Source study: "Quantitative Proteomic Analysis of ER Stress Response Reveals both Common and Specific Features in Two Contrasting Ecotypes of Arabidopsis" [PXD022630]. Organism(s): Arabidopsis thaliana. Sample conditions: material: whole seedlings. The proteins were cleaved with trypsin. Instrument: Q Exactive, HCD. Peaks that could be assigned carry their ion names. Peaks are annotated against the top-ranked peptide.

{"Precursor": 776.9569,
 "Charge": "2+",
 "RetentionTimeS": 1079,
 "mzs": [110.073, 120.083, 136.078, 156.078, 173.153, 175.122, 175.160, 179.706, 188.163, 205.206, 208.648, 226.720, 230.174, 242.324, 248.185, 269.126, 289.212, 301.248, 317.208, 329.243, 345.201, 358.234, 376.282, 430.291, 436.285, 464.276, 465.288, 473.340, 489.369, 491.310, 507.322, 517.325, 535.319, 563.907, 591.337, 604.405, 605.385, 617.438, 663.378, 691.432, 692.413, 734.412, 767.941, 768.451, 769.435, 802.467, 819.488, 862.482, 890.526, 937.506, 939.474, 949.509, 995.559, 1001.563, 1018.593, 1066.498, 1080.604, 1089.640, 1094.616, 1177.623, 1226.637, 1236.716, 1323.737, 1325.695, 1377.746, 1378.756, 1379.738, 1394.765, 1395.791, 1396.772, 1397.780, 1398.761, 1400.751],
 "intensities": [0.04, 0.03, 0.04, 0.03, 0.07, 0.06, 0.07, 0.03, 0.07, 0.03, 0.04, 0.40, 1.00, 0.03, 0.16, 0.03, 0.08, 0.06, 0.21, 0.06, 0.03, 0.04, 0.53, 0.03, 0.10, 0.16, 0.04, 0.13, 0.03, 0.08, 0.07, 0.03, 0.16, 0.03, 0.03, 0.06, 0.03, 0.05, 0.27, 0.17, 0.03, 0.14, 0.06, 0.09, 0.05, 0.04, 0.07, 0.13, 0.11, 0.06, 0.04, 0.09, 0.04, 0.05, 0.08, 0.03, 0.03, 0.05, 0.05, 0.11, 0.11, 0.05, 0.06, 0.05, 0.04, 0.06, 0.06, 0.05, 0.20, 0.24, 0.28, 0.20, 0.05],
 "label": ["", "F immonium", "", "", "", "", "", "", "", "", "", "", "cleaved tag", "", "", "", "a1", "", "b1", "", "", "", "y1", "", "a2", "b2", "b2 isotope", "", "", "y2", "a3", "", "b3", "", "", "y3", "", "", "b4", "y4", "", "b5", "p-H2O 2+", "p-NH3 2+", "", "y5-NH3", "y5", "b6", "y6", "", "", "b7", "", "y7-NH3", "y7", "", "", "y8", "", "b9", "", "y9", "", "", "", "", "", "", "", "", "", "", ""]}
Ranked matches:
1) (tmt)-SFAQAQSLDK(tmt) [0.99]
Elemental formula: C63[13C]8H115N15[15N]2O21 | Precursor error: +21.2 ppm | Explained intensity: 54% | Order not shown by the fragments: none